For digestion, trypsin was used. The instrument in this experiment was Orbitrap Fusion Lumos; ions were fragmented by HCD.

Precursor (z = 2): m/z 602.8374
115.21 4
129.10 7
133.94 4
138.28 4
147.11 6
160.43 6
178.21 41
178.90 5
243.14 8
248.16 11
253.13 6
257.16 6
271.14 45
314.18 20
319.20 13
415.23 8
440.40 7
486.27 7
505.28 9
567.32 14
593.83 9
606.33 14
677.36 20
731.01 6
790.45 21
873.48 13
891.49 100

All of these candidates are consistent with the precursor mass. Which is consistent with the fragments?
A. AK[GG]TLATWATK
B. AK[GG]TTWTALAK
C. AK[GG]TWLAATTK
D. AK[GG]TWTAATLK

A. Count of matched b and y ions: 11 for A, 6 for B, 7 for C and 6 for D.

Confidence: very high, 99%
Fragment annotation:
- 129.10: y(1)-H2O+
- 147.11: y(1)+
- 248.16: y(2)+
- 314.18: b(2)+
- 319.20: y(3)+
- 415.23: b(3)+
- 505.28: y(4)+
- 567.32: y(9)++
- 593.83: parent-H2O++
- 606.33: y(5)+
- 677.36: y(6)+
- 790.45: y(7)+
- 873.48: y(8)-H2O+
- 891.49: y(8)+